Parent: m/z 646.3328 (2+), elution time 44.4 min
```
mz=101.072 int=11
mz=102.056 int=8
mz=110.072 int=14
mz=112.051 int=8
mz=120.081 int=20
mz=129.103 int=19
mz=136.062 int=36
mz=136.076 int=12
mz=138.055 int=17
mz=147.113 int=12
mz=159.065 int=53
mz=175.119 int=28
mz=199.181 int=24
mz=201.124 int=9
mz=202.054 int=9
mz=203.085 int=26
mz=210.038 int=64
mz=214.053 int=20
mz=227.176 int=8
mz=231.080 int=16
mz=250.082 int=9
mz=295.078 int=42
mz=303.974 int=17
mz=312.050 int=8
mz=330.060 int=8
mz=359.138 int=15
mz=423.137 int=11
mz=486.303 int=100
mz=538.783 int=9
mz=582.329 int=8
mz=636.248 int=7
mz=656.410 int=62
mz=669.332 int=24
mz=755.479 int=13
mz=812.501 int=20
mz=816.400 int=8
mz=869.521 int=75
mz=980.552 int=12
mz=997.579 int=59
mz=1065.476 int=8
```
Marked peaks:
y1 +R	175.119
y4 +PTI	486.303
y6 +GI	656.410
y7 +V	755.479
y8 +G	812.501
y9 +G	869.521
y10 +Q	997.579
b2 +M(ox)M(ox)	295.078
b3 +Q	423.137
b6 +GGV	636.248
y10-NH3	980.552
b2-CH4SO	231.080
b3-CH4SO	359.138
immonium Q	101.072
Proposed peptide: M(ox)M(ox)QGGVGIPTIR, probability 99%
Modifications: oxidation on M1 and oxidation on M2; Formula: C53H94N16O17S2; Calculated mass: 1290.6424 Da; Precursor mass error: +6.7 ppm; Intensity explained: 51%; Backbone bonds with an ion: 7 of 11; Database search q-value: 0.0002

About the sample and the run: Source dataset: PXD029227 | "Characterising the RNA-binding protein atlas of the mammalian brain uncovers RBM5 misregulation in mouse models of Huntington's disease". Origin (species): Mus musculus. Experimental condition: material: brain hemisphere dissociated cells; genotype: wild type (R6/2 littermate); treatment: not cross-linked; extract: oligo(dT) pull-down of RNA-bound peptides; method: Q Exactive HF, C18 nanoLC, DDA. Proteolysis: trypsin. Which fragmentation method? HCD.